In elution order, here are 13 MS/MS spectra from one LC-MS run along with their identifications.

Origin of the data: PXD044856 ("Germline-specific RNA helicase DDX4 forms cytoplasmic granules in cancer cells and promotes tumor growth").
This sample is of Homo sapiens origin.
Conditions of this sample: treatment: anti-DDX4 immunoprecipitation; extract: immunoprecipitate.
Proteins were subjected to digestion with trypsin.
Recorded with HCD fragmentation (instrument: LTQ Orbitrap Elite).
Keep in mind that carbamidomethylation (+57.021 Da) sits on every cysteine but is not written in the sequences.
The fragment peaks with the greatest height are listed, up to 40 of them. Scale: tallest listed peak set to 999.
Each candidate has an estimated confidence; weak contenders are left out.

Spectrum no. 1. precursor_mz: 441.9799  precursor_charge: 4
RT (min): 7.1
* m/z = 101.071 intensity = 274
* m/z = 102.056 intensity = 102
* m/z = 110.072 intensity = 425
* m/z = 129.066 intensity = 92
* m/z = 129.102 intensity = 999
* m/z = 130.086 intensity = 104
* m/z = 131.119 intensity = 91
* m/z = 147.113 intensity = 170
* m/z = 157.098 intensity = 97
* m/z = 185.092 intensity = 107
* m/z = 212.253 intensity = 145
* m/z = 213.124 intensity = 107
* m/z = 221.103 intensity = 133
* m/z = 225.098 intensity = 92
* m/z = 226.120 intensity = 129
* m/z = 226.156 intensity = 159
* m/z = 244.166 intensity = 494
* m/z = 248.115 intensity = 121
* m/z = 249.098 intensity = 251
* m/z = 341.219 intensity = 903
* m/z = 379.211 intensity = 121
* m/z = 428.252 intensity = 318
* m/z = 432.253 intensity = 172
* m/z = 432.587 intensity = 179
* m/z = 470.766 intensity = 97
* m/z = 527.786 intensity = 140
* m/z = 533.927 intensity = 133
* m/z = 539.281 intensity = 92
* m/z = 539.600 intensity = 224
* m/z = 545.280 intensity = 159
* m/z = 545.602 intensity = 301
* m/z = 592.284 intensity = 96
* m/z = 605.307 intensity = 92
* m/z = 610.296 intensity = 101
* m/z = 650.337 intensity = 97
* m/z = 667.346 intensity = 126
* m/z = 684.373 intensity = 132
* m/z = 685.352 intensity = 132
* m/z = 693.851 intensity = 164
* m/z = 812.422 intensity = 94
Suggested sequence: LQHSGSTNKQQQSPPK (confidence 99%)
Order taken from the database: L1-H3, G5-S6
Ions assigned:
101.071 → immonium Q
110.072 → immonium H
129.102 → y1-H2O
130.086 → y1-NH3
147.113 → y1
157.098 → int(SP-CO)
185.092 → int(SP)
225.098 → int(HS)
226.156 → y2-H2O
244.166 → y2
341.219 → y3
379.211 → b3
428.252 → y4
470.766 → y8²⁺
527.786 → y9²⁺
539.281 → y5-NH3
592.284 → b6-H2O
605.307 → b11²⁺
610.296 → b6
650.337 → y12²⁺
667.346 → y6-NH3
684.373 → y6
693.851 → y13²⁺
812.422 → y7

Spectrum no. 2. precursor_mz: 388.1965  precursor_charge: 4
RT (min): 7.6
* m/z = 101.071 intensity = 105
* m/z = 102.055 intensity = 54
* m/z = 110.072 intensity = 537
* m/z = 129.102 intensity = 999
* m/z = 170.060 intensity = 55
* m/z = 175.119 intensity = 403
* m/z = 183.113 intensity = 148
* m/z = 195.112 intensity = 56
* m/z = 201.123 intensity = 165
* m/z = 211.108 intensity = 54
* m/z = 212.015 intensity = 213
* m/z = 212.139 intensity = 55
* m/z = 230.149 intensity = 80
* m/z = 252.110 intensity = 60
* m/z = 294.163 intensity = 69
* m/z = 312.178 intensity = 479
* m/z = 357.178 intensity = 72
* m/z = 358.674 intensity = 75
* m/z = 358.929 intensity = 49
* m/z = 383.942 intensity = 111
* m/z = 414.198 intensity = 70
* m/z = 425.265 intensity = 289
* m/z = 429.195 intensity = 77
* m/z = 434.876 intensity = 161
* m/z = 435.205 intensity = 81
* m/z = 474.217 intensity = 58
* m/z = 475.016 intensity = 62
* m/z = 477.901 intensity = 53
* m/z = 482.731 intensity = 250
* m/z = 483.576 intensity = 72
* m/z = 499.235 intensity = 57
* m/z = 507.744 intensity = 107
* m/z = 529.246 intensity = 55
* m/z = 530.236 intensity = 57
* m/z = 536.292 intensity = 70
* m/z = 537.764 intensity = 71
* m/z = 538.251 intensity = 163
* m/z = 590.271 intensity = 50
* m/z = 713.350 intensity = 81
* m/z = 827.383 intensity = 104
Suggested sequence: TKEVQHNCQLHR (confidence 99%)
Order taken from the database: E3-Q5
Ions assigned:
101.071 → immonium Q
102.055 → immonium E
110.072 → immonium H
175.119 → y1
212.139 → b2-H2O
230.149 → b2
252.110 → int(HN)
312.178 → y2
357.178 → y5²⁺
383.942 → parent-NH3⁴⁺
414.198 → y6²⁺
425.265 → y3
474.217 → y7-NH3²⁺
482.731 → y7²⁺
483.576 → y11³⁺
499.235 → b8²⁺
536.292 → y4-NH3
538.251 → y8-NH3²⁺
713.350 → y5
827.383 → y6

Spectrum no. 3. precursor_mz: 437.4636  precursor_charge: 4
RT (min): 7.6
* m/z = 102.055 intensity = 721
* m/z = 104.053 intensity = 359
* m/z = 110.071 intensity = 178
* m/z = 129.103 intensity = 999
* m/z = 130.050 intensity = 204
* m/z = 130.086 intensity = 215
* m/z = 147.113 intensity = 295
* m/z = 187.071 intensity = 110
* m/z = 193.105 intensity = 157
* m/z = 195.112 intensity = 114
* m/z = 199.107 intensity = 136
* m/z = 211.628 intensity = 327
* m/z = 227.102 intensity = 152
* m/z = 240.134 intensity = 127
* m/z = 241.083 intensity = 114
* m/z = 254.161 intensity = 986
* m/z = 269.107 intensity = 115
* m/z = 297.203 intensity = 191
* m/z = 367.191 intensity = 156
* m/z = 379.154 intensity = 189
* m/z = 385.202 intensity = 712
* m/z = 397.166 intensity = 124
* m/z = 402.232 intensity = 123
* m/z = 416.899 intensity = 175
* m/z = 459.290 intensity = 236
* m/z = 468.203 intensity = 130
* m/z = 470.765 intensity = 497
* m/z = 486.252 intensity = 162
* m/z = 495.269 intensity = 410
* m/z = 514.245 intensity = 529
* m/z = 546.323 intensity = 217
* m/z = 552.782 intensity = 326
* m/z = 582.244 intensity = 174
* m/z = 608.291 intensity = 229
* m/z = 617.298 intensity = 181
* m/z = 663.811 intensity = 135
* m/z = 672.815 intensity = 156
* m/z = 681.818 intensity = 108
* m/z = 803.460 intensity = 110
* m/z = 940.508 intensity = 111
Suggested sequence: RPMEEDGEEKSPSKK (confidence 99%)
Order taken from the database: R1-P2, G7-E8, E9-K10, P12-K14
Ions assigned:
102.055 → immonium E
104.053 → immonium M
129.103 → y1-H2O
130.086 → y1-NH3
147.113 → y1
187.071 → int(GE)
193.105 → b3²⁺
254.161 → b2
367.191 → b3-H2O
385.202 → b3
402.232 → y7²⁺
459.290 → y4
486.252 → y9-H2O²⁺
495.269 → y9²⁺
514.245 → b4
546.323 → y5
552.782 → y10²⁺
608.291 → y11-H2O²⁺
617.298 → y11²⁺
672.815 → y12-H2O²⁺
681.818 → y12²⁺
803.460 → y7

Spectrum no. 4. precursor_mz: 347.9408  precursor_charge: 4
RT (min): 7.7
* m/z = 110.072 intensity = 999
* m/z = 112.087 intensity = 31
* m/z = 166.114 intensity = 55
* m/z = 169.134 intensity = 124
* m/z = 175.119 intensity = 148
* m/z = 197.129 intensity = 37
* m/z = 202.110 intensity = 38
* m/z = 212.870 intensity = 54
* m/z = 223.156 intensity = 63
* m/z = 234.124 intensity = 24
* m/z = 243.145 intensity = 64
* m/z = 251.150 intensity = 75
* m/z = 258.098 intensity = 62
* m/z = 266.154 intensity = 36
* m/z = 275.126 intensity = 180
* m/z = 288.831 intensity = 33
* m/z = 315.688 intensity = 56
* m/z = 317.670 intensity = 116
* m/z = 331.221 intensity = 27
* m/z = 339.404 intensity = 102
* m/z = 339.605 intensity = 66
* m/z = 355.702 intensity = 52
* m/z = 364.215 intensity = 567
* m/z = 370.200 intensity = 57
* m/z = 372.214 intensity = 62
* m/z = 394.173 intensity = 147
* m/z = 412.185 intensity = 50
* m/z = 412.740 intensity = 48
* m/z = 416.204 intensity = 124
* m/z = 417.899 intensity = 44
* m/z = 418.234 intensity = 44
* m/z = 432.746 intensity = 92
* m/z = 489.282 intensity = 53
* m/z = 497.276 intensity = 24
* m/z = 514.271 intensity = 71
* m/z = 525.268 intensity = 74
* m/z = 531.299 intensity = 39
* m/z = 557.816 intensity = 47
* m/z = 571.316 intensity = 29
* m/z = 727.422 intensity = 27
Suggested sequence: HHHLHPVAERR (confidence 99%)
Order taken from the database: A8-E9
Ions assigned:
110.072 → immonium H
112.087 → immonium R-NH3
166.114 → y2²⁺
169.134 → int(PV-CO)
175.119 → y1
197.129 → int(PV)
223.156 → int(HL-CO)
243.145 → y6³⁺
251.150 → int(HL)
266.154 → y4²⁺
275.126 → b2
288.831 → y7³⁺
315.688 → y5²⁺
331.221 → y2
355.702 → y6-NH3²⁺
364.215 → y6²⁺
372.214 → y9³⁺
394.173 → b3-H2O
412.185 → b3
417.899 → y10³⁺
418.234 → y10³⁺ isotope
432.746 → y7²⁺
489.282 → y8²⁺
497.276 → a4
514.271 → y4-NH3
525.268 → b4
531.299 → y4
557.816 → y9²⁺
727.422 → y6

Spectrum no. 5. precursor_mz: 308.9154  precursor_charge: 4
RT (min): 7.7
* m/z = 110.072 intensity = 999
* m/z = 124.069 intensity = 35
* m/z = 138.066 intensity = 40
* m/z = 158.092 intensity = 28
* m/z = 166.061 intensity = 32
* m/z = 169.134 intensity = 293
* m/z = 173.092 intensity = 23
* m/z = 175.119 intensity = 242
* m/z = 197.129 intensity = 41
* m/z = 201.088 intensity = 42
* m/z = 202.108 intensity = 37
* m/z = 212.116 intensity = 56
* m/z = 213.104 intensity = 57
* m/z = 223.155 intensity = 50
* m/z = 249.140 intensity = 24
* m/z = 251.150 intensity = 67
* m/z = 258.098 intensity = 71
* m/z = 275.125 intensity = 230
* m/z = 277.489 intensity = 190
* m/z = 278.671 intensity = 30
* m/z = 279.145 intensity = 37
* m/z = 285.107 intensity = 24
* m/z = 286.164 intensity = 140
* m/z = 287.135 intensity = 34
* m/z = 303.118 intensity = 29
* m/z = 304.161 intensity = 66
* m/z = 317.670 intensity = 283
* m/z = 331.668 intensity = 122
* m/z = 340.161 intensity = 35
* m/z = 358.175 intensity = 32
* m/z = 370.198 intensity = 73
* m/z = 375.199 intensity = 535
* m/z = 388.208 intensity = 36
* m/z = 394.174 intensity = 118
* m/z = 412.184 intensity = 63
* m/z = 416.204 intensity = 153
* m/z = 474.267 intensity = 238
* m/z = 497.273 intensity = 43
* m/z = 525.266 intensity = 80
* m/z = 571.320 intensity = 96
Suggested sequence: HHHLHPVAER (confidence 99%)
Order taken from the database: none
Ions assigned:
110.072 → immonium H
138.066 → b2²⁺
158.092 → y1-NH3
169.134 → int(PV-CO)
173.092 → int(AE-CO)
175.119 → y1
197.129 → int(PV)
201.088 → int(AE)
223.155 → int(HL-CO)
251.150 → int(HL)
275.125 → b2
286.164 → y5²⁺
287.135 → y2-NH3
304.161 → y2
331.668 → b5²⁺
358.175 → y3-NH3
375.199 → y3
388.208 → int(HHL)
394.174 → b3-H2O
412.184 → b3
474.267 → y4
497.273 → a4
525.266 → b4
571.320 → y5

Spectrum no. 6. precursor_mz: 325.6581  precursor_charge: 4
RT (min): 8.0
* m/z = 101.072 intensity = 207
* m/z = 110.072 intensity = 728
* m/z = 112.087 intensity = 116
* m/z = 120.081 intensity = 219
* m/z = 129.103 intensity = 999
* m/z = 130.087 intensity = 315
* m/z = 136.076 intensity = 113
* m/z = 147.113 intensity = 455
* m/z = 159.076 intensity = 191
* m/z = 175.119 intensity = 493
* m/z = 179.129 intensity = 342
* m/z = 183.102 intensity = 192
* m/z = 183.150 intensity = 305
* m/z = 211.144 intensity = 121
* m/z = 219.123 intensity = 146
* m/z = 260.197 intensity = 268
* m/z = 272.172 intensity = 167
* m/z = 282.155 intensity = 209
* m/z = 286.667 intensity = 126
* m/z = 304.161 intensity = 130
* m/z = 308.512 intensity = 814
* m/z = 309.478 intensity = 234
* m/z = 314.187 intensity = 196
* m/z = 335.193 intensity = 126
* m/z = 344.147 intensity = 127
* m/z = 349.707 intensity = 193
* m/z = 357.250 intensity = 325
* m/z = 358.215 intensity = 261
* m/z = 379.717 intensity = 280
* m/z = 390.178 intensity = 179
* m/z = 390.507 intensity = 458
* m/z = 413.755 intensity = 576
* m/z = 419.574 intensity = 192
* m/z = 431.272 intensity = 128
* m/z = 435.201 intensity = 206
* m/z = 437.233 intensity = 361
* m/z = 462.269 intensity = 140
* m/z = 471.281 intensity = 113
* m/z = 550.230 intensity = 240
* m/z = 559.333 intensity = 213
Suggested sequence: LQDQKHDMER (confidence 99%)
Order taken from the database: L1-K5
Ions assigned:
101.072 → immonium Q
110.072 → immonium H
112.087 → immonium R-NH3
175.119 → y1
304.161 → y2
344.147 → y5²⁺
435.201 → y3
550.230 → y4

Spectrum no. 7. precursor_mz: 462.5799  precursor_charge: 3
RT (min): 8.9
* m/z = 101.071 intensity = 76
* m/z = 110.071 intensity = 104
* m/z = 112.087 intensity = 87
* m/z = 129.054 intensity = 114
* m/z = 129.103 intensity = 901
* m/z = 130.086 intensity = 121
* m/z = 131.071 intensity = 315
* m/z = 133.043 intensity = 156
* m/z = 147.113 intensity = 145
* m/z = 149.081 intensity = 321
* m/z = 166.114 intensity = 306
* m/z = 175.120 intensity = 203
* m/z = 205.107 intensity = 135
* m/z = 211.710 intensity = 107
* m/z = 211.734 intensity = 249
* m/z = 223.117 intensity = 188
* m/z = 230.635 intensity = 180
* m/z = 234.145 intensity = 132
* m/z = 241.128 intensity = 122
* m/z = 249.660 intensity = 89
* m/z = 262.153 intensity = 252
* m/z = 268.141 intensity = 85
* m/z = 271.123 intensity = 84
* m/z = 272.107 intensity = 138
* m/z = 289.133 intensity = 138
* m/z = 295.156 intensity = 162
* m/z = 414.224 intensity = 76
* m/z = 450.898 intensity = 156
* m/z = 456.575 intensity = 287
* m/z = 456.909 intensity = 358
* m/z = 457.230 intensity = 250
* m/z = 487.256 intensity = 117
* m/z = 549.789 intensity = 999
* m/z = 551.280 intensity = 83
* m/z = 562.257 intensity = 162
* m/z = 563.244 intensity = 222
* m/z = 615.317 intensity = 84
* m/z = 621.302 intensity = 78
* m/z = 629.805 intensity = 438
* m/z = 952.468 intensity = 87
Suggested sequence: QRQLAAEEERR (confidence 99%)
Order taken from the database: Q1-R2, L4-E7
Ions assigned:
101.071 → a1
112.087 → immonium R-NH3
166.114 → y2²⁺
175.120 → y1
230.635 → y3²⁺
268.141 → b2-NH3
295.156 → y4²⁺
456.575 → parent-H2O³⁺
456.909 → parent-NH3³⁺
487.256 → y8²⁺
551.280 → y9²⁺

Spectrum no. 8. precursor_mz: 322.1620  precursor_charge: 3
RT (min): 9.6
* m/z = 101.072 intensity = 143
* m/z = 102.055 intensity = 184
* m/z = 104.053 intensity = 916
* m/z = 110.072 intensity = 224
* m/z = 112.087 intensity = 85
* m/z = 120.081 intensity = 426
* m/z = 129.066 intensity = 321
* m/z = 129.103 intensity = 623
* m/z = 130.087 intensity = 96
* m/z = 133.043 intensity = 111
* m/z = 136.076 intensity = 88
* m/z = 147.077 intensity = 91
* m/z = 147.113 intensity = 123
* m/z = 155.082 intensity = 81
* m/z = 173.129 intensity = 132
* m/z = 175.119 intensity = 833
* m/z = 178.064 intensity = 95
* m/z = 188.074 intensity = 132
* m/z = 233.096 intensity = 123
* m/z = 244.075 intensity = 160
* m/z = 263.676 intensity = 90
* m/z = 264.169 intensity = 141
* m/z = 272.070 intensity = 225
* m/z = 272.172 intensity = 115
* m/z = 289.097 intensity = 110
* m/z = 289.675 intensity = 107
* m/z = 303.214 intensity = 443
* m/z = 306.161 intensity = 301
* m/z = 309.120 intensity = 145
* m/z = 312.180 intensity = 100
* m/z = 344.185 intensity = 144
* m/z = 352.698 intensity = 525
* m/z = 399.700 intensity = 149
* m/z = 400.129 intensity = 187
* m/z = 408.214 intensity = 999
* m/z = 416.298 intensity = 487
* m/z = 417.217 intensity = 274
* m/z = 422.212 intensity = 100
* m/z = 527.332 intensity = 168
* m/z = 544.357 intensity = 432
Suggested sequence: MECQLKR (confidence 99%)
Order taken from the database: none
Ions assigned:
101.072 → immonium Q
102.055 → immonium E
104.053 → immonium M
112.087 → immonium R-NH3
133.043 → immonium C(cam)
175.119 → y1
233.096 → a2
264.169 → y4-NH3²⁺
289.097 → int(CQ)
303.214 → y2
344.185 → y5-NH3²⁺
352.698 → y5²⁺
408.214 → y6-H2O²⁺
416.298 → y3
417.217 → y6²⁺
527.332 → y4-NH3
544.357 → y4

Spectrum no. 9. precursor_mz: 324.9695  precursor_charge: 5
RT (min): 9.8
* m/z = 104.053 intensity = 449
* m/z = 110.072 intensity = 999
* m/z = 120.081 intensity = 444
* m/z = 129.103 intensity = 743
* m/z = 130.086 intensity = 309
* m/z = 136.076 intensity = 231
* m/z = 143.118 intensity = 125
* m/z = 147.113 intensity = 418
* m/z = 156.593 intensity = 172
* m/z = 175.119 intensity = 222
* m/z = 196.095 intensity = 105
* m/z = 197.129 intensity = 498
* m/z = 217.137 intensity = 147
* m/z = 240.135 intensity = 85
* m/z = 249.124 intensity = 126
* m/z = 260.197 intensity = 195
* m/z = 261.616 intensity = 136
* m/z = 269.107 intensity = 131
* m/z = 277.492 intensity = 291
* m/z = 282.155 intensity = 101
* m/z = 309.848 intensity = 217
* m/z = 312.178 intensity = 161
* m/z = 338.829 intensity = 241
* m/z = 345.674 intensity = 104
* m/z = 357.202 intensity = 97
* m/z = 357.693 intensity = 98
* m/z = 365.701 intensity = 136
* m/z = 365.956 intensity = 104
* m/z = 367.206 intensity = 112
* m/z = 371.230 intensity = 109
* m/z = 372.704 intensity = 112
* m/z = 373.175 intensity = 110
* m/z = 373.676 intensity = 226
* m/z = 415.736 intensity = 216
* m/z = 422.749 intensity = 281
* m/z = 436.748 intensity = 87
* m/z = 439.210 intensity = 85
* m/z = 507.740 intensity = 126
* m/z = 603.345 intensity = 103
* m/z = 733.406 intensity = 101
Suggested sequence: QLMHSGHPSEKEIK (confidence 90%)
Order taken from the database: Q1-H7, S9-E12
Ions assigned:
104.053 → immonium M
110.072 → immonium H
129.103 → y1-H2O
130.086 → y1-NH3
147.113 → y1
260.197 → y2
277.492 → y7³⁺
367.206 → y6²⁺
371.230 → y3-H2O
415.736 → y7²⁺
733.406 → y6

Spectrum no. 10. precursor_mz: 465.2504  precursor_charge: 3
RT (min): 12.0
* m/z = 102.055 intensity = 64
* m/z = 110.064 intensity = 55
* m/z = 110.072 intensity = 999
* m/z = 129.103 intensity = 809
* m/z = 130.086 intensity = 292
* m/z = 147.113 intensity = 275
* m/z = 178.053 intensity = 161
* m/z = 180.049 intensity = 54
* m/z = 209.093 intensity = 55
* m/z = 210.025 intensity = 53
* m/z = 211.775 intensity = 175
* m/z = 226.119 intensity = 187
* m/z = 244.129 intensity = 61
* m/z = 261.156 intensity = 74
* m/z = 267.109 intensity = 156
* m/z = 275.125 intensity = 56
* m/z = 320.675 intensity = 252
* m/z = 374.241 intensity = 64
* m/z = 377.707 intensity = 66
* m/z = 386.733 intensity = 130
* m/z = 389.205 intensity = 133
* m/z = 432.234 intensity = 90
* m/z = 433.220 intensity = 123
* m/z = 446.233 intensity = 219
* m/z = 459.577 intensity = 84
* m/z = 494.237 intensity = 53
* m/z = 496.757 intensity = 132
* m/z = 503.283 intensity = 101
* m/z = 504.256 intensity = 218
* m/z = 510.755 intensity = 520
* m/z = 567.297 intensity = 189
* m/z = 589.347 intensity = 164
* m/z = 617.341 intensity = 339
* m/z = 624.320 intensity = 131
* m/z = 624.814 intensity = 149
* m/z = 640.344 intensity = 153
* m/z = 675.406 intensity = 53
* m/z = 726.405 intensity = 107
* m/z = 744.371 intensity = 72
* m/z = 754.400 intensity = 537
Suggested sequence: RFEAIHHELNK (confidence 99%)
Order taken from the database: R1-E3
Ions assigned:
102.055 → immonium E
110.072 → immonium H
129.103 → y1-H2O
130.086 → y1-NH3
147.113 → y1
244.129 → y2-NH3
261.156 → y2
267.109 → int(HE)
275.125 → int(HH)
320.675 → y5²⁺
374.241 → y3
377.707 → b6²⁺
389.205 → y6²⁺
433.220 → b3
446.233 → b7²⁺
459.577 → parent-NH3³⁺
494.237 → int(HELN)
503.283 → y4
504.256 → b4
510.755 → b8²⁺
567.297 → b9²⁺
589.347 → a5
617.341 → b5
624.320 → b10²⁺
640.344 → y5
726.405 → a6
754.400 → b6

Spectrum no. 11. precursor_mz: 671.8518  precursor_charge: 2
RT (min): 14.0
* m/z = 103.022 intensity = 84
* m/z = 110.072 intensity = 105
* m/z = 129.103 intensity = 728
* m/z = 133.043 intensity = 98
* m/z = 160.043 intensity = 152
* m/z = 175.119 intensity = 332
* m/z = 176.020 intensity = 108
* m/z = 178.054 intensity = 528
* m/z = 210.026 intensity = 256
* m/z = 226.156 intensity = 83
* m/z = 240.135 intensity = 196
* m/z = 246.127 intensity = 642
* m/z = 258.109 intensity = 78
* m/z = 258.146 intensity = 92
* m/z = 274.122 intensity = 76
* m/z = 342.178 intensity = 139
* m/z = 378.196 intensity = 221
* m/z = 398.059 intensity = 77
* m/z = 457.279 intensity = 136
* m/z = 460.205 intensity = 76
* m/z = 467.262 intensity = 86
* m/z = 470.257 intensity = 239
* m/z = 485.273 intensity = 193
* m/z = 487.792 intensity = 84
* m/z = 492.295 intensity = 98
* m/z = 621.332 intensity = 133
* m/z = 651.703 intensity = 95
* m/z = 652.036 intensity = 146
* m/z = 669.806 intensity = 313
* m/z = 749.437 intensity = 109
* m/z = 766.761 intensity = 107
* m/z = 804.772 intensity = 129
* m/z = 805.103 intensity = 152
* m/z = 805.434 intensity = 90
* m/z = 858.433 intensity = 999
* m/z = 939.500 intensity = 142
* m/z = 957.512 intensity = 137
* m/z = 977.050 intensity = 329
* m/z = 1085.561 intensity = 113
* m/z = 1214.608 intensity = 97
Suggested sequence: KEQVPSGAELER (confidence 90%)
Order taken from the database: Q3-V4, P5-E11
Ions assigned:
175.119 → y1
240.135 → b2-H2O
258.109 → int(GAE)
258.146 → b2
457.279 → a4
467.262 → b4-H2O
485.273 → b4
858.433 → y8
939.500 → y9-H2O
1085.561 → y10
1214.608 → y11

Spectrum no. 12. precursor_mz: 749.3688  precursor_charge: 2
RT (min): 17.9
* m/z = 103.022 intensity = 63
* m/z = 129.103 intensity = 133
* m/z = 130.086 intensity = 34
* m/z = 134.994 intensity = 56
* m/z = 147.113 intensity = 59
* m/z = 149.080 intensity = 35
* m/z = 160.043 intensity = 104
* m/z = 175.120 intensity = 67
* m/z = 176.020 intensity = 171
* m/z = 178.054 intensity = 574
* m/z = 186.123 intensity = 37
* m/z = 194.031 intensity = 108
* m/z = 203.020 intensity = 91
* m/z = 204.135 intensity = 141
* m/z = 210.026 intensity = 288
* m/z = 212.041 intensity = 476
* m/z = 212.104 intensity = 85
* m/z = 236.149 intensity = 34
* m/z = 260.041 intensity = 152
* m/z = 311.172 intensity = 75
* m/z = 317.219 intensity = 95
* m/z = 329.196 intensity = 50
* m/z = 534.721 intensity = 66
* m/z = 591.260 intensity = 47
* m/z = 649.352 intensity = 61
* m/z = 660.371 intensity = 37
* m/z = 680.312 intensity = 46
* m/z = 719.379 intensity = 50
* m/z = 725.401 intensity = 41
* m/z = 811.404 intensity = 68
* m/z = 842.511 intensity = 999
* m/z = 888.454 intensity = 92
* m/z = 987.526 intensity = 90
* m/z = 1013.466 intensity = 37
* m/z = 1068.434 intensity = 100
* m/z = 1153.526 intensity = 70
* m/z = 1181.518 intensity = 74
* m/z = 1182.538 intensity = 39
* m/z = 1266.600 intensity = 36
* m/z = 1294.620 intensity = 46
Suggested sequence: RICSYCNNILGK (confidence 90%)
Order taken from the database: R1-Y5, C6-N8
Ions assigned:
129.103 → y1-H2O
130.086 → y1-NH3
147.113 → y1
186.123 → y2-H2O
204.135 → y2
317.219 → y3
534.721 → b8²⁺
591.260 → b9²⁺
680.312 → b5
1068.434 → b8
1153.526 → a9
1181.518 → b9

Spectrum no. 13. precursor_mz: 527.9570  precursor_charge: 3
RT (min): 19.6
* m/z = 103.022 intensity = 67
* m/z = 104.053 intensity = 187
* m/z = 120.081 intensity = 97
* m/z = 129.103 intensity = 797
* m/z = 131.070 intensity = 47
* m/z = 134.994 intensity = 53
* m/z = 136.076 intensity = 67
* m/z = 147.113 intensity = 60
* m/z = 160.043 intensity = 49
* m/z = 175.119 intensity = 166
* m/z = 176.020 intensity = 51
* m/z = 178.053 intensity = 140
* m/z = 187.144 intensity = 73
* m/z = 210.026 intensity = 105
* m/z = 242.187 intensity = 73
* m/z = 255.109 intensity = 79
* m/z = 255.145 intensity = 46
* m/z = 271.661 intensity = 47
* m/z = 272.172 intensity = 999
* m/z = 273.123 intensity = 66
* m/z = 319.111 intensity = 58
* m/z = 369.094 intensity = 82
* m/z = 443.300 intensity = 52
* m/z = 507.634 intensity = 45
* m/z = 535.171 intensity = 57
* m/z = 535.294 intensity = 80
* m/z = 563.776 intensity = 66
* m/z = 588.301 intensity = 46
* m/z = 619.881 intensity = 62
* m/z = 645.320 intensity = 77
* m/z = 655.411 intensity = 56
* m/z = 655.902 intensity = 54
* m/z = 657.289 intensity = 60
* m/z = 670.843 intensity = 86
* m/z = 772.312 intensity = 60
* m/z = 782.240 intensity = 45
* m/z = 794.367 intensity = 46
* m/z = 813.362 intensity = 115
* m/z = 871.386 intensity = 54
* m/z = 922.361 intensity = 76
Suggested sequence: LKTLAALVDHCQGR (confidence 90%)
Order taken from the database: L1-K2, T3-L4, A5-L7, H10-G13
Ions assigned:
175.119 → y1
242.187 → b2
563.776 → y10²⁺
657.289 → y5
670.843 → y12²⁺
772.312 → y6
871.386 → y7